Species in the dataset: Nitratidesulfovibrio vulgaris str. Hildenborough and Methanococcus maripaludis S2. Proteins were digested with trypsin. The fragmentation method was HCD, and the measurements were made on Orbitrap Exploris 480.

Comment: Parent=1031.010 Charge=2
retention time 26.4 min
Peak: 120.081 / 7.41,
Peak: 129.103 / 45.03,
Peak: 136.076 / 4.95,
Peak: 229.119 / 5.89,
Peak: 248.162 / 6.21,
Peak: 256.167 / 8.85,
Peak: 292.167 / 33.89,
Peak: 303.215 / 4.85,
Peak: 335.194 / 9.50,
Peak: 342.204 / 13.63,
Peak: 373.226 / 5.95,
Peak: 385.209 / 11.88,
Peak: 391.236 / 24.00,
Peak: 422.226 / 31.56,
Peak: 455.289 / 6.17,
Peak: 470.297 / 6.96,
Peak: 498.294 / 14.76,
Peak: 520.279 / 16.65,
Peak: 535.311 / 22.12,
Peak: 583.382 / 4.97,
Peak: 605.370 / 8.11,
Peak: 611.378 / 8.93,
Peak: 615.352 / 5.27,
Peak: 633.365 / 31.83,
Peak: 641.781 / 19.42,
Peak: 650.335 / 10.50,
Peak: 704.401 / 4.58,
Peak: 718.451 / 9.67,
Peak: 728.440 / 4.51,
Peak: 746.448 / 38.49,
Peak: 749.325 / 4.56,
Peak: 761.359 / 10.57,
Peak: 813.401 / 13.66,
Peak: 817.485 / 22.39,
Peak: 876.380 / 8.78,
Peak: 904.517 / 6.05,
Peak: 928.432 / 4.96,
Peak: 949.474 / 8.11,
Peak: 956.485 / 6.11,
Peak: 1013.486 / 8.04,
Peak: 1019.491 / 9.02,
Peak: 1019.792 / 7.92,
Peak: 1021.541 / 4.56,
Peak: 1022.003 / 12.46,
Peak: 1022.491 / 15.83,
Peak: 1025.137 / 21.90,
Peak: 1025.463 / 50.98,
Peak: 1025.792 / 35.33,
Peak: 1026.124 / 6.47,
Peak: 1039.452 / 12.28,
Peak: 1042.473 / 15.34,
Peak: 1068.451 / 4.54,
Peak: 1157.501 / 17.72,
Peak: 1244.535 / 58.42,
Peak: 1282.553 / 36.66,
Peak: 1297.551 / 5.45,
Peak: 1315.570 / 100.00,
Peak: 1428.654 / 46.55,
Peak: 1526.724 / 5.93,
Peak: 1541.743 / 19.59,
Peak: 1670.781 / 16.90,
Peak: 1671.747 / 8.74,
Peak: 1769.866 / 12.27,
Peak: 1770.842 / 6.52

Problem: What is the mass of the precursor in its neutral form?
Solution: Neutral mass = 2 × (m/z − 1.00728) = 2060.005 Da.

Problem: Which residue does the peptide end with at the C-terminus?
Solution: Lysine, i.e. K.

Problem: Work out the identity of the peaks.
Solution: y_2 +TK at 248.162, y_3 +S at 335.194, y_4 +S at 422.226, y_5 +I at 535.311, y_6 +D at 650.335, y_7 +Y at 813.401, y_8 +D at 928.432, y_9 +N at 1042.473, y_10 +D at 1157.501, y_11 +S at 1244.535, y_12 +A at 1315.570, y_13 +I at 1428.654, y_14 +L at 1541.743, y_15 +E at 1670.781, y_16 +V at 1769.866, y_17++ +K at 949.474, b_2 +YK at 292.167, b_3 +V at 391.236, b_4 +E at 520.279, b_5 +L at 633.365, b_6 +I at 746.448, b_7 +A at 817.485, b_8 +S at 904.517, y_1-H2O at 129.103, y_12-H2O at 1297.551, b_3-H2O at 373.226, b_5-H2O at 615.352, b_6-H2O at 728.440, a_5 at 605.370, a_6 at 718.451, precursor-H2O++ at 1022.003, precursor-NH3++ at 1022.491, internal-VE at 229.119, internal-VEL at 342.204, internal-VELI at 455.289, internal-KVEL at 470.297, Y immonium at 136.076

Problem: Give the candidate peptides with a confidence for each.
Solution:
1. YKVELIASDNDYDISSTK (almost certain, 99%)

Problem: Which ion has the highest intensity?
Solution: What appears at m/z 1315.570 is y_12, namely the last 12 residues (ASDNDYDISSTK), charge 1+.

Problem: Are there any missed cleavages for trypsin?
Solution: Number missed: 1, directly after K2.